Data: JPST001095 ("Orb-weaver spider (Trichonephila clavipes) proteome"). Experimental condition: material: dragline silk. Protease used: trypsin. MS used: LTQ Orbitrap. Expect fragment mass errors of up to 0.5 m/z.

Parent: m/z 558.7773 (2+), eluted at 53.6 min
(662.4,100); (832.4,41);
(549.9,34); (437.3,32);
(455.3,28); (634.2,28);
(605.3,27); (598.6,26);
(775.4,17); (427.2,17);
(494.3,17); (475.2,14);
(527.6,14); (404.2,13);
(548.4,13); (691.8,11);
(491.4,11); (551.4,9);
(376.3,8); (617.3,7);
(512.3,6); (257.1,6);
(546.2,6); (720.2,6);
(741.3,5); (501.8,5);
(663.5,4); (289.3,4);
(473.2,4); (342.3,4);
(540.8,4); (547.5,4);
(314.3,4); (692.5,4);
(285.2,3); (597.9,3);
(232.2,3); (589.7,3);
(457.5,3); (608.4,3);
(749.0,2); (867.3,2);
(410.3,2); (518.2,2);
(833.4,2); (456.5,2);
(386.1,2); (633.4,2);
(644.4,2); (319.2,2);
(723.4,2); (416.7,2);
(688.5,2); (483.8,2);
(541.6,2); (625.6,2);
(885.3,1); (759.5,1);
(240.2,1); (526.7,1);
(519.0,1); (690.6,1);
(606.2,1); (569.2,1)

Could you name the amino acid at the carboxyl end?
Arginine, i.e. R.

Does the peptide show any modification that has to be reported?
No, none to report.

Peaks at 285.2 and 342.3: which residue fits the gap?
Peak-to-peak difference 57.1; matches glycine (G), residue mass 57.0.

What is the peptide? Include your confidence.
GGGLGLGGGDGSGR (0.99)

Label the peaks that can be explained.
232.2: y2
257.1: a4
285.2: b4
314.3: a5
319.2: y3
342.3: b5
376.3: y4
427.2: a6
437.3: b6-H2O
455.3: b6
456.5: b6 iso1
491.4: y5
494.3: b7-H2O
501.8: y12 2+
512.3: b7
548.4: y6
549.9: parent-H2O 2+
551.4: b8-H2O
605.3: y7
606.2: y7 iso1
608.4: b9-H2O
662.4: y8
663.5: y8 iso1
741.3: b10
775.4: y9
832.4: y10
833.4: y10 iso1

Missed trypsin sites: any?
No.

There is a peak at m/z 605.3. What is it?
The peak at m/z 605.3 is the ion y7, which here means the last 7 residues (GGDGSGR), charge 1+.

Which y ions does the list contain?
y2, y3, y4, y5, y6, y7, y8, y9, y10 and y12.

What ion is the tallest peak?
The m/z 662.4 peak is y8, meaning the last 8 residues (GGGDGSGR), charge 1+.